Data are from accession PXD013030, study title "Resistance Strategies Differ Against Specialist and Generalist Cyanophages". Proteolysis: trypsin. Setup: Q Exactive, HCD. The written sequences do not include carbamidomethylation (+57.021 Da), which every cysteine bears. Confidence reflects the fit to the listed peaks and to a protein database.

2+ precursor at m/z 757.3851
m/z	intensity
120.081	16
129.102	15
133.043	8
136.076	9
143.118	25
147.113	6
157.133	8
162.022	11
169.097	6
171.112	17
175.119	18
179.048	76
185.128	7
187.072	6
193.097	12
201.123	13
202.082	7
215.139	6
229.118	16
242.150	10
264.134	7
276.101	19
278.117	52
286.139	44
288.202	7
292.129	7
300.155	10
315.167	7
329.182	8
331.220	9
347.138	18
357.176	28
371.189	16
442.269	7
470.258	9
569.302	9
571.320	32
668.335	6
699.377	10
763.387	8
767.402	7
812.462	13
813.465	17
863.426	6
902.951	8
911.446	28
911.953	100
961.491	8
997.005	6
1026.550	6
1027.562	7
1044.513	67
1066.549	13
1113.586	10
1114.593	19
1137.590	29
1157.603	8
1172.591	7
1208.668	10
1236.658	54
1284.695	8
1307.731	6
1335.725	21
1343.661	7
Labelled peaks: {"179.048": "y1", "278.117": "y2", "1044.513": "y9", "1157.603": "y10", "1343.661": "y12", "171.112": "b2", "286.139": "b3", "357.176": "b4", "470.258": "b5", "1066.549": "b10", "1137.590": "b11", "569.302": "b11^2+", "1236.658": "b12", "1335.725": "b13", "143.118": "a2", "329.182": "a4", "442.269": "a5", "1208.668": "a12", "1307.731": "a13", "157.133": "int(AL-CO)", "185.128": "int(AL)", "187.072": "int(DA)", "201.123": "int(LD-CO)", "229.118": "int(LD)", "300.155": "int(DAL)", "668.335": "int(PDRLDA)", "133.043": "C(cam) immonium"}
Sequences that fit:
1. AVDALPDRLDAVVC	confident, 99%
PTMs: only the fixed ones
Cleavages seen: 8 of 13
Measured neutral mass: 1512.756 Da
Termini: one end was not made by the enzyme
Residues whose order the peaks leave open: A1-V2, P6-D10